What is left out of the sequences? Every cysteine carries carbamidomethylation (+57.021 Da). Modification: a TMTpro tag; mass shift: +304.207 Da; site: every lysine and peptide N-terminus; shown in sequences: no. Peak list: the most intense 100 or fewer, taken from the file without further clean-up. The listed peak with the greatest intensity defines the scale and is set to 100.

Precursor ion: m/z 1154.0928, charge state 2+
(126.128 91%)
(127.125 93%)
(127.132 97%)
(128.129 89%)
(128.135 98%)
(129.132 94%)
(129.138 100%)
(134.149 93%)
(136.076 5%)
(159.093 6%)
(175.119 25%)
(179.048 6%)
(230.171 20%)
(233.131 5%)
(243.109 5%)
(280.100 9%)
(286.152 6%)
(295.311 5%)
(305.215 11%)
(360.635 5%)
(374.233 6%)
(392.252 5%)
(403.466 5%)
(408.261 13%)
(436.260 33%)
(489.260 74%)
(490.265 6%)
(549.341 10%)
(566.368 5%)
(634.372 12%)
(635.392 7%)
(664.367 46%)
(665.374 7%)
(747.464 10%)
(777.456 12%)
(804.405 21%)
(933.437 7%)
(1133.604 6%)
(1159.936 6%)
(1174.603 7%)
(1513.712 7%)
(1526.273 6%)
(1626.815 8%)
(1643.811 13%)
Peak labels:
- 175.119: y1
- 489.260: y3
- 804.405: y6
- 933.437: y7
- 1174.603: y9
- 1643.811: y13
- 436.260: b1
- 549.341: b2
- 664.367: b3
- 777.456: b4
- 1133.604: b7
- 286.152: y2-NH3
- 1513.712: y12-NH3
- 1626.815: y13-NH3
- 408.261: a1
- 243.109: internal-NQ
- 159.093: imm. W
- 305.215: tag ion
- 126.128: reporter ion
- 127.125: reporter ion
- 127.132: reporter ion
- 128.129: reporter ion
- 128.135: reporter ion
- 129.132: reporter ion
- 129.138: reporter ion
- 134.149: reporter ion
- 490.265: y3 isotope
- 665.374: b3 isotope
Hits:
- MLDINNQQLELSDWQR, probability 99%
Modifications: only the fixed ones; Precursor mass error: +2.6 ppm; Matched intensity: 90%; Protein's organism: Mus musculus; Observed mass: 2306.171 Da

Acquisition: Sampled organism(s): Mus musculus. Sample conditions: material: medial prefrontal cortex. Protein cleavage by trypsin. The mass spectrometer was Orbitrap Fusion Lumos.